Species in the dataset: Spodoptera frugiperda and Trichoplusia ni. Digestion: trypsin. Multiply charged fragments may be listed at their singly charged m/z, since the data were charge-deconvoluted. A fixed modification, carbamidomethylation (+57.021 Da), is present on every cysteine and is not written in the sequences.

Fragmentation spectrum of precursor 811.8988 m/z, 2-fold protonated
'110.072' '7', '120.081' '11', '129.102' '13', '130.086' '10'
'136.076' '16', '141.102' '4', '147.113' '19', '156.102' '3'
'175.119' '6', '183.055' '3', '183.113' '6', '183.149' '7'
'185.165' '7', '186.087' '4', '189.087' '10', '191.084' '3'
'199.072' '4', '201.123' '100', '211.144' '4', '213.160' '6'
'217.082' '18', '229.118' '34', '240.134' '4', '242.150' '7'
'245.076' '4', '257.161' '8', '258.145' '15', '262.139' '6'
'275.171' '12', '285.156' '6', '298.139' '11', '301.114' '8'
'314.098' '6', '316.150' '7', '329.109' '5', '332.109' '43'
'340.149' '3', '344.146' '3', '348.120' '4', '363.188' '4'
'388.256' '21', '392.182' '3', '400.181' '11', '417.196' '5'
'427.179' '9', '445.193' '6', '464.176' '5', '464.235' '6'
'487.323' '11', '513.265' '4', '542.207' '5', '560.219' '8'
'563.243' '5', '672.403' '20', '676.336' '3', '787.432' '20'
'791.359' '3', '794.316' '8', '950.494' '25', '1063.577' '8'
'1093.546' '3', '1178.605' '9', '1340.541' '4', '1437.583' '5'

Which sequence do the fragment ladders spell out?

The precursor has m/z 811.8988 and charge 2+, which gives a neutral mass of 1621.783 Da.

The y series is read from the C-terminus and starts from water plus a proton (19.018):
y1 147.113: +128.095 = K
y2 275.171: +128.058 = Q
y3 388.256: +113.085 = L/I
y4 487.323: +99.067 = V
y6 672.403: +185.080 = maybe A + N, or G + Q; order not shown
y7 787.432: +115.029 = D
y8 950.494: +163.062 = Y
y9 1063.577: +113.083 = L/I
y10 1178.605: +115.028 = D
End of the y ladder to MH+: 444.19 = a gap, not read here

b ladder, starting at 1.007 for a proton, read from the N-terminus:
b2 229.118: +228.111 = maybe D + L/I, or E + V, or M + P; order not shown
b3 316.150: +87.032 = S
b4 445.193: +129.043 = E
b5 560.219: +115.026 = D

Result: {228.111}SEDLYD{185.080}VLQK, incomplete where a mass is shown. L is written for L/I.

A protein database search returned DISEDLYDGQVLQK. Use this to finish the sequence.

DI weighs 228.111, for the gap of 228.111.
GQ weighs 185.080, for the gap of 185.080.
Whole peptide: calculated 1621.784 Da, measured 1621.783.

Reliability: 0.99
Identified fragments: a2 = 201.123, SED internal = 332.109, b2 = 229.118, y8 = 950.494, y3 = 388.256, y6 = 672.403, y7 = 787.432, y1 = 147.113, SE internal = 217.082, immonium Y = 136.076, y2-NH3 = 258.145, y1-H2O = 129.102, y2 = 275.171, y4 = 487.323, b3-H2O = 298.139, DGQV internal = 400.181, SE-CO internal = 189.087, y1-NH3 = 130.086, y10 = 1178.605, b4-H2O = 427.179, DGQ internal = 301.114, y2-H2O = 257.161, b5 = 560.219, y9 = 1063.577, b3 = 316.150, LQ internal = 242.150, VL-CO internal = 185.165, VL internal = 213.160, b4 = 445.193, GQV internal = 285.156, SED-H2O internal = 314.098, YDGQ internal = 464.176, a4 = 417.196, b5-H2O = 542.207, GQ internal = 186.087, ED internal = 245.076, SE-H2O internal = 199.072, DLY internal = 392.182